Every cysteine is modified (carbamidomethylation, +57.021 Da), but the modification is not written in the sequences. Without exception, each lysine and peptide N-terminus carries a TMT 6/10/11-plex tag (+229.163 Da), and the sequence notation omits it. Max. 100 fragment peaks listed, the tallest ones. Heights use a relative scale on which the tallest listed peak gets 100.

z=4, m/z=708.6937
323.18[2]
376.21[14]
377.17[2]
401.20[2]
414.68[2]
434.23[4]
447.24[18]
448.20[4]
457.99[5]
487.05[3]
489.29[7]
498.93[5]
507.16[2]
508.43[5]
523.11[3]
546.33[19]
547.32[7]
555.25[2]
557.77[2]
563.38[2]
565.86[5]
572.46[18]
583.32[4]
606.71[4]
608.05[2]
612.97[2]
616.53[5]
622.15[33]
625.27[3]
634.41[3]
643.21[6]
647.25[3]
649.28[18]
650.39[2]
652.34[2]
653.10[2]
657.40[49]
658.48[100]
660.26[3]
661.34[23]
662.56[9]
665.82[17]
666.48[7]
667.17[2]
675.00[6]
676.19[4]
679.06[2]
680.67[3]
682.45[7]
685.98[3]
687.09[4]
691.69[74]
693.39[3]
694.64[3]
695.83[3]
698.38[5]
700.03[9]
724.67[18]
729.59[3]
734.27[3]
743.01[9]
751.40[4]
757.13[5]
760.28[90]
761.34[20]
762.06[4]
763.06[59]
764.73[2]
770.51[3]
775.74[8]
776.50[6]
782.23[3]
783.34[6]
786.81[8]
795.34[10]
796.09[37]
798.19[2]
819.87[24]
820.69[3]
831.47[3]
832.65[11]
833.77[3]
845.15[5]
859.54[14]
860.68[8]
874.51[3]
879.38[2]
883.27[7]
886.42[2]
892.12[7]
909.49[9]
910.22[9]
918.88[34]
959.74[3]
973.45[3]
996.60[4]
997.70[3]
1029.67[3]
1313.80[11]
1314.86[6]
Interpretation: KTLLTQVAPPGVTAHVVDVAK
Estimated probability: 99%
Elemental formula: C121[13C]12H226N29[15N]3O34
Bonds covered: 11 of 20
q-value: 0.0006
Species: Escherichia coli
Marked peaks: [(376.21, "y1"), (377.17, "y1+i"), (447.24, "y2"), (448.20, "y2+i"), (546.33, "y3"), (547.32, "y3+i"), (572.46, "b6(2+)"), (622.15, "b7(2+)"), (657.40, "b8(2+)"), (658.48, "b15(3+)"), (661.34, "y4"), (691.69, "b16(3+)"), (724.67, "b17(3+)"), (760.28, "y5 or y13(2+)"), (763.06, "b18(3+)"), (795.34, "y14(2+)"), (832.65, "b12(2+)"), (859.54, "y6"), (860.68, "y6+i"), (909.49, "y16(2+) or b14-H2O(2+)"), (918.88, "b14(2+)"), (996.60, "y7"), (1313.80, "b8"), (1314.86, "b8+i")]

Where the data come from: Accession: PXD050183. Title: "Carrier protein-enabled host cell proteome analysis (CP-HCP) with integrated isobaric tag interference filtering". The sample originates from Escherichia coli. The sample: strain: DH5-alpha; material: cell lysate digest; medium: LB broth. The digestion used trypsin. Setup: Orbitrap Fusion, CID. Fragment masses are of low resolution, good to about 0.5 m/z.